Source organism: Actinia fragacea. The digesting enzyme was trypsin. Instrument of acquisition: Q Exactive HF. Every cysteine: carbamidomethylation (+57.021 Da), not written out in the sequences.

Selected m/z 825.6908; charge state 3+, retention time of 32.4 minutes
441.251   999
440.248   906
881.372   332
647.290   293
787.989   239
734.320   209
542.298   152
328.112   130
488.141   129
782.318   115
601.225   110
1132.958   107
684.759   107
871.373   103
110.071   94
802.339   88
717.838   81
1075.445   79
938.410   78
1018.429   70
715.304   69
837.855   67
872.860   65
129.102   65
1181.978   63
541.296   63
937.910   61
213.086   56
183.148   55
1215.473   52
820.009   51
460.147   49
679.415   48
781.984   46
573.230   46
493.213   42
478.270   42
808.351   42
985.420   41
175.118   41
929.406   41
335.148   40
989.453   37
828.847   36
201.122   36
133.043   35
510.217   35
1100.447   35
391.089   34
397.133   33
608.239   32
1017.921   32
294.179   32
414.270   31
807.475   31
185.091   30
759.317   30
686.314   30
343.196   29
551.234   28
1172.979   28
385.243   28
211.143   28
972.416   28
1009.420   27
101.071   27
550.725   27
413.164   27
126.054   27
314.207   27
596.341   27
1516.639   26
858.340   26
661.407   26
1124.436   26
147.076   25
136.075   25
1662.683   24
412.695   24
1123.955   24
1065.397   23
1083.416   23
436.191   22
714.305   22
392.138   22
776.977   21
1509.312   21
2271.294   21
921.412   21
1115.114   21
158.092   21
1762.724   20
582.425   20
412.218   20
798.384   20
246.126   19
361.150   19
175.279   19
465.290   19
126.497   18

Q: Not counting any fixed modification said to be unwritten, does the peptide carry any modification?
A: Nope.

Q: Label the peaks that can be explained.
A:
175.118 → y1
335.148 → y2
647.290 → y5
734.320 → y6
871.373 → y7
436.191 → y7^2+
985.420 → y8
493.213 → y8^2+
1100.447 → y9
550.725 → y9^2+
1215.473 → y10
608.239 → y10^2+
715.304 → y12^2+
1516.639 → y13
802.339 → y14^2+
837.855 → y15^2+
881.372 → y16^2+
937.910 → y17^2+
1017.921 → y18^2+
1075.445 → y19^2+
1132.958 → y20^2+
787.989 → y21^3+
211.143 → b2
601.225 → b5
714.305 → b6
158.092 → y1-NH3
1083.416 → y9-NH3
828.847 → y15-H2O^2+
872.860 → y16-NH3^2+
929.406 → y17-NH3^2+
1009.420 → y18-NH3^2+
1123.955 → y20-H2O^2+
1124.436 → y20-NH3^2+
1172.979 → y21-NH3^2+
183.148 → a2
573.230 → a5
686.314 → a6
820.009 → precursor-NH3^3+
328.112 → internal PDD
361.150 → internal CIS
391.089 → internal DDC
488.141 → internal PDDC
101.071 → Q immonium
110.071 → H immonium
133.043 → C(cam) immonium
938.410 → y17^2+ isotope
1018.429 → y18^2+ isotope

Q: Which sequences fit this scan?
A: IPDDCISASSTLDDNHSPSQCR
Est. probability: 99%